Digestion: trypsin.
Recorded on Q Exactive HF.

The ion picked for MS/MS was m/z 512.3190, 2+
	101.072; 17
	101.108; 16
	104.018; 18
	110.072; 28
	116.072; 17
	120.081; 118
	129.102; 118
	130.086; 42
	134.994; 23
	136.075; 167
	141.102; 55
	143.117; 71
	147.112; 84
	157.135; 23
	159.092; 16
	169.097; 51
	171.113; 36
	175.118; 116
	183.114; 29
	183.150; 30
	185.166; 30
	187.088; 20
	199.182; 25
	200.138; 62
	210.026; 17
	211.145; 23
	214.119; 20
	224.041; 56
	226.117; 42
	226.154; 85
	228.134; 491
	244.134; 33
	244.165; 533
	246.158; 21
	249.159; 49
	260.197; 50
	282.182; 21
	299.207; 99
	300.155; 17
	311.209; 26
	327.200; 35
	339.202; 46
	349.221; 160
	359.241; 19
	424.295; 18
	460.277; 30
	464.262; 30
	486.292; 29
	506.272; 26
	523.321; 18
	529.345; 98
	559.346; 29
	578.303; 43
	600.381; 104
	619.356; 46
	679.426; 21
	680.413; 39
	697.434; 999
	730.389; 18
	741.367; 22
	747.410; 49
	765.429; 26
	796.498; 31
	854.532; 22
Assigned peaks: y1 175.118; y2 246.158; y3 359.241; y5 529.345; y6 600.381; y7 697.434; y7^2+ 349.221; y8 796.498; b3 228.134; b4 327.200; y7-17 680.413; a3 200.138; a4 299.207; PA-28 internal 141.102; GL-28 internal 143.117; PA internal 169.097; GL internal 171.113; PAG internal 226.117; PAGL internal 339.202; PAGLLA internal 523.321
Possible sequences:
1. GGLVPAGLLAR 0.85
2. GGLVPAGILAR 0.15
Formula: C46H82N14O12
Mass error: -0.2 ppm
Neutral mass: 1022.623 Da
Stretches of unproven order: G1-L3, G7-L8